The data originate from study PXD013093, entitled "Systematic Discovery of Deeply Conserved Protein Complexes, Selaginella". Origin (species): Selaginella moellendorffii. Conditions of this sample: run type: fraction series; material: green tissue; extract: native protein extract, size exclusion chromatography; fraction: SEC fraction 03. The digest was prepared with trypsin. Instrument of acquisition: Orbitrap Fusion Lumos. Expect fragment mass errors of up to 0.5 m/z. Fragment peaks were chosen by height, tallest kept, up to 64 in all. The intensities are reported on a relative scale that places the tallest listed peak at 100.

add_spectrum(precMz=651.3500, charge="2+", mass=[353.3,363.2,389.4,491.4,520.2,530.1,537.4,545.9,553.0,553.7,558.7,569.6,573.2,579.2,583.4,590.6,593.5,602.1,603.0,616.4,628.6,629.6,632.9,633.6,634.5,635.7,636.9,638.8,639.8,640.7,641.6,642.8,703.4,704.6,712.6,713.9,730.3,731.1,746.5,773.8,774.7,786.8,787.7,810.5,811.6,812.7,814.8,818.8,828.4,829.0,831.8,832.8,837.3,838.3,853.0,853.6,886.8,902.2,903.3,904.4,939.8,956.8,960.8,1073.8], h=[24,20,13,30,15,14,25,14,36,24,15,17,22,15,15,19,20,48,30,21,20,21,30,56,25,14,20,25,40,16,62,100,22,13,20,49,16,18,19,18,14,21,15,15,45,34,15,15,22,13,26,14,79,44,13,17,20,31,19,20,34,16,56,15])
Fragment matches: {"363.2": "y3", "491.4": "y4", "590.6": "y5", "703.4": "y6", "831.8": "y7", "960.8": "y8", "1073.8": "y9", "537.4": "y9(2+)", "712.6": "b6", "811.6": "b7", "939.8": "b8", "642.8": "precursor-18(2+)", "832.8": "y7 13C"}
Proposed sequence: DLLEQLVQSEK - confident
PTMs: none | Precursor mass error: -1.5 ppm | Cleavages seen: 7 of 10 | Precursor neutral mass: 1300.685 Da | Order not fixed by the main ion series: D1-L2, S9-K11